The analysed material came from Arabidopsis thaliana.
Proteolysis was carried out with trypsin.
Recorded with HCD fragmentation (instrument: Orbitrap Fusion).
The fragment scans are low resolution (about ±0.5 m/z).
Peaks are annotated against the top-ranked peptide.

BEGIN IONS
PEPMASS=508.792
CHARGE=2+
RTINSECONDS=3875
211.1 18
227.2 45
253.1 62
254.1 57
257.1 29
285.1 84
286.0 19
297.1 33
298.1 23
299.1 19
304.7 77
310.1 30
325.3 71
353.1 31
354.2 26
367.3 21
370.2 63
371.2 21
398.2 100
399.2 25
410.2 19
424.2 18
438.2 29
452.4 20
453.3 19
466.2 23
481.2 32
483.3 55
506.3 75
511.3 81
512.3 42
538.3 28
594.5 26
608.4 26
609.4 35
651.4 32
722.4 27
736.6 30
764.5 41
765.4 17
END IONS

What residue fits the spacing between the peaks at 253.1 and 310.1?
The step is 57.0; glycine (G) has residue mass 57.0 and matches it.

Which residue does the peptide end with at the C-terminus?
Y, tyrosine.

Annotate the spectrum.
253.1: y2 +AY, 310.1: y3 +G, 506.3: y5 +PV, 227.2: b2 +II, 398.2: b5 +GGG, 511.3: b6 +L, 608.4: b7 +P, 764.5: b9 +VG, 399.2: b5 isotope, 765.4: b9 isotope

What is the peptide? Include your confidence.
IIGGGLPVGAY (confident)

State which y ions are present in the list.
y2, y3 and y5.